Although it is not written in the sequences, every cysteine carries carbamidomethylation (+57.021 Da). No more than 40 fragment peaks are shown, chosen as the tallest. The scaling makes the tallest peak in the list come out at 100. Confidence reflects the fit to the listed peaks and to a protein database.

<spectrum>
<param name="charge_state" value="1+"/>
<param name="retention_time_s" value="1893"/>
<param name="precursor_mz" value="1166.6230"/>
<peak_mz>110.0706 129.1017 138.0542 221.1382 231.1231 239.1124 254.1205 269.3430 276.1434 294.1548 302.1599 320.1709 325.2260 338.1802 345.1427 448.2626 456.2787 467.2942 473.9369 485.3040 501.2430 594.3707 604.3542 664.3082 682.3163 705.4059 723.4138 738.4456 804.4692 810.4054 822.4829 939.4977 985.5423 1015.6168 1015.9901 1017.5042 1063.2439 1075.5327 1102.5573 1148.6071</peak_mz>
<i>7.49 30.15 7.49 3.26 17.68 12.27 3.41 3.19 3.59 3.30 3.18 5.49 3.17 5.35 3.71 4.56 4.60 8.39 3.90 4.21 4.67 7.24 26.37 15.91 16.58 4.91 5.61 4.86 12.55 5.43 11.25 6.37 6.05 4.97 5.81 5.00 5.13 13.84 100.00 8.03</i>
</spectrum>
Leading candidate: DLKKHTVYY
Reliability: 99%
Mods: none | Formula: C55H83N13O15 | Calculated mass: 1165.6132 Da | Bond coverage: 5 of 8 | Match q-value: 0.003 | Protein: Ubiquitin-protein ligase E3B (UBE3B, Q7Z3V4) | Residues: 935-943 | Neutral mass: 1165.616 Da
Ions assigned: 110.07 -> imm(H), 320.17 -> internal-HTV-H2O, 338.18 -> internal-HTV, 345.14 -> y2, 467.29 -> b4-H2O, 485.30 -> b4, 501.24 -> internal-HTVY, 604.35 -> b5-H2O, 664.31 -> y5-H2O, 682.32 -> y5, 705.41 -> b6-H2O, 723.41 -> b6, 804.47 -> b7-H2O, 810.41 -> y6, 822.48 -> b7, 985.54 -> b8, 1148.61 -> prec-H2O

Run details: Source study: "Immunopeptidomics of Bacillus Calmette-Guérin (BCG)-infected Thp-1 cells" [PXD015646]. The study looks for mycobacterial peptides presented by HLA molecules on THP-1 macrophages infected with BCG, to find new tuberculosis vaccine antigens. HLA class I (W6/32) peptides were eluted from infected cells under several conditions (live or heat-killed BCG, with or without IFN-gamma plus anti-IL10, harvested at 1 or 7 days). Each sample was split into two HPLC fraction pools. Experimental condition: organism: Homo sapiens infected with Mycobacterium bovis BCG; strain: THP-1; material: macrophage-like cells (PMA-differentiated); treatment: infection with BCG-GFP; extract: HLA class I-bound peptides (W6/32 immunoprecipitation); fraction: pooled even HPLC fractions. No protease was used to prepare these peptides. Acquisition instrument: Orbitrap Fusion Lumos.